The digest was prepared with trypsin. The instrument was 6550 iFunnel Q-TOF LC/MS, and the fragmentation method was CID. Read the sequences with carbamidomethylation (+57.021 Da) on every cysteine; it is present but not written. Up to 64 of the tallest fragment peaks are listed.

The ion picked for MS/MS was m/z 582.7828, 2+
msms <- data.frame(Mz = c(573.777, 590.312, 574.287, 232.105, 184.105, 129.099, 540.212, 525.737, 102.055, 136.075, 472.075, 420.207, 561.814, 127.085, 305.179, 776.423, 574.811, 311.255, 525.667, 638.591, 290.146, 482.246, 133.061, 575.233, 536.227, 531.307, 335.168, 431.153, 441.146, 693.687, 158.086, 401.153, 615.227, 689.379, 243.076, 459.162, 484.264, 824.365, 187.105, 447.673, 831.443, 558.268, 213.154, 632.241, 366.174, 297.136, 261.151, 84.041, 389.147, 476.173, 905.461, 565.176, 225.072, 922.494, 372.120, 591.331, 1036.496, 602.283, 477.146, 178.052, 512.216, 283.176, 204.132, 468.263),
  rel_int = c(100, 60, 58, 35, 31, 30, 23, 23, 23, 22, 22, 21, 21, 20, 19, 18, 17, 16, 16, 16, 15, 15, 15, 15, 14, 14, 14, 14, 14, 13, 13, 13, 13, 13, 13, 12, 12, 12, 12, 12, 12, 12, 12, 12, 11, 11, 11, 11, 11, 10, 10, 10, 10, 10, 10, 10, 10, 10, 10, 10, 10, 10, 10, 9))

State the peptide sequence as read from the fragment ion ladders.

The precursor ion at m/z 582.7828 carries charge 2+, so its neutral mass is 1163.551 Da.

Start at 19.018 (water plus a proton) and follow the y series from the C-terminus:
y2 204.132: +185.114 = a gap that could be G + K
y3 305.179: +101.047 = T
y4 420.207: +115.028 = D
y6 590.312: +170.105 = a gap that could be A + V, or G + L/I
y7 689.379: +99.067 = V
y8 776.423: +87.044 = S
y9 905.461: +129.038 = E
y10 1036.496: +131.035 = M
Spacing between the final y ion and MH+: 128.06 = Q

b series from the N-terminal end, starting value H+ (1.007):
b? 389.147: +388.140 = an unresolved gap
b? 476.173: +87.026 = S

The steps fix QMESV<gap 170.105>DT<gap 185.114>, where a mass stands for residues that they leave open.

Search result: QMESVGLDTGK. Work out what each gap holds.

The gap of 170.105 is GL, calculated 170.106.
The gap of 185.114 is GK, calculated 185.116.
Total: 1163.549 Da calculated, 1163.551 Da from the precursor.

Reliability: near certain
Ions assigned:
imm. E: 102.055
y2-NH3: 187.105
y2: 204.132
b2-NH3: 243.076
y3: 305.179
b3-NH3: 372.120
b3: 389.147
y4: 420.207
b4-NH3: 459.162
b4: 476.173
precursor-H2O^2+: 573.777
y6: 590.312
y7: 689.379
y8: 776.423
y9: 905.461
y10: 1036.496